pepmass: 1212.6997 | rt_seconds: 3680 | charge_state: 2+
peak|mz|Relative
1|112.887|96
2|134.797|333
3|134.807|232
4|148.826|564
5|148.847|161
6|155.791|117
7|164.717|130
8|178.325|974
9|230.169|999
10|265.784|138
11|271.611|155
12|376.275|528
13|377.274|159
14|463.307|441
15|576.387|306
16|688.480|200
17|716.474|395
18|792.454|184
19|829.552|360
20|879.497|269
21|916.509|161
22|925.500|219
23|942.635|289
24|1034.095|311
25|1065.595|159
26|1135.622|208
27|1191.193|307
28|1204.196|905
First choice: [TMT6plex]-EK[TMT6plex]ILTTNTWSSELSK[TMT6plex]
Chance of being right: 99%
Chemical formula: C100[13C]12H185N22[15N]3O33 | Precursor error: -1.3 ppm | Explained intensity: 52% | Cleavages seen: 8 of 14 | Protein match: UDP-glucose 6-dehydrogenase (UGDH, O60701) | Position in protein: 206-220 | Precursor neutral mass: 2423.385 Da
Explained peaks: 230.169 whole tag, 1204.196 precursor-NH3(2+), 376.275 y1, 463.307 y2, 716.474 b2, 829.552 b3, 576.387 y3, 942.635 b4, 879.497 y6, 688.480 a2, 792.454 y5

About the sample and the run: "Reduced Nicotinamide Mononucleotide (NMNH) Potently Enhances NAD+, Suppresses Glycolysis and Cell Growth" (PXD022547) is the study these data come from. The sample comes from Homo sapiens. Conditions of this sample: material: cultured cells. The protease used was trypsin. Mass spectrometer Orbitrap Fusion Lumos, fragmentation HCD.